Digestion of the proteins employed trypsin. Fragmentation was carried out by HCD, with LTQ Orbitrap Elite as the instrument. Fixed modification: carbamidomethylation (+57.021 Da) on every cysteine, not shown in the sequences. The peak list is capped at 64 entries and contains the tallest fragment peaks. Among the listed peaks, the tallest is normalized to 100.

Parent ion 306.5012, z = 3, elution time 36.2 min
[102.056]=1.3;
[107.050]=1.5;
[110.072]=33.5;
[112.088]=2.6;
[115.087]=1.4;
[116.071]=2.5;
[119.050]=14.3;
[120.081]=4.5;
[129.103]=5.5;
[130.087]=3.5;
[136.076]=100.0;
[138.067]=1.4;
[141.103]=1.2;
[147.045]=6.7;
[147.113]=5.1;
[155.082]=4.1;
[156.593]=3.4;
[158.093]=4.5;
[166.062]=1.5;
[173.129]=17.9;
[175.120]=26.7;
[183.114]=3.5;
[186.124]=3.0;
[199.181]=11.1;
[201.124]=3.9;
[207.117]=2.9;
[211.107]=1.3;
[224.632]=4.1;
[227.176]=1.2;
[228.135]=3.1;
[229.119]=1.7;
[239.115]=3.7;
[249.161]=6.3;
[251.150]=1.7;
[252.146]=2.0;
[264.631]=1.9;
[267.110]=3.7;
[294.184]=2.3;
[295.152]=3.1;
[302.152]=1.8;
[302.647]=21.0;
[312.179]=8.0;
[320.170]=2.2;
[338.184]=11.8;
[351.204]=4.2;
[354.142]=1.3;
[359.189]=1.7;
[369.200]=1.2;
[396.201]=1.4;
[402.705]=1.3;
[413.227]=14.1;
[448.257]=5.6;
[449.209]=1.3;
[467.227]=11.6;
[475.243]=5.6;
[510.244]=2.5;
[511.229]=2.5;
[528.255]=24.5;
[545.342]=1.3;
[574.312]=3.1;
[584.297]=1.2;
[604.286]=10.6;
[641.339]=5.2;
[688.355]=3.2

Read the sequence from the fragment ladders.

With m/z 306.5012 and charge 3+, the precursor has a neutral mass of 916.482 Da.

y ladder from the C-terminus, baseline water + proton = 19.018:
y1 175.120: +156.102 = R
y2 312.179: +137.059 = H
y3 413.227: +101.048 = T
y4 528.255: +115.028 = D
y5 641.339: +113.084 = L/I
Whole peptide (MH+) minus the last y ion: 276.15 = a gap (could be L/I + Y, in either order)

Partial sequence: [gap 276.15]LDTHR. Each L may be isoleucine.

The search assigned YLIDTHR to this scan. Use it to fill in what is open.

Gap 276.15 -> YL (276.147)
The whole peptide comes to 916.477 Da, against 916.482 measured.

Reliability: secure
Fragment ions: 110.07: H immonium | 112.09: R-NH3 immonium | 136.08: Y immonium | 156.59: y2(2+) | 158.09: y1-NH3 | 175.12: y1 | 199.18: LI-CO internal | 201.12: ID-CO internal | 207.12: y3(2+) | 227.18: LI internal | 229.12: ID internal | 239.12: TH internal | 249.16: a2 | 252.15: y6(3+) | 264.63: y4(2+) | 295.15: y2-NH3 | 312.18: y2 | 354.14: DTH internal | 369.20: y6-NH3(2+) | 396.20: y3-NH3 | 413.23: y3 | 467.23: IDTH internal | 510.24: y4-H2O | 511.23: y4-NH3 | 528.26: y4 | 641.34: y5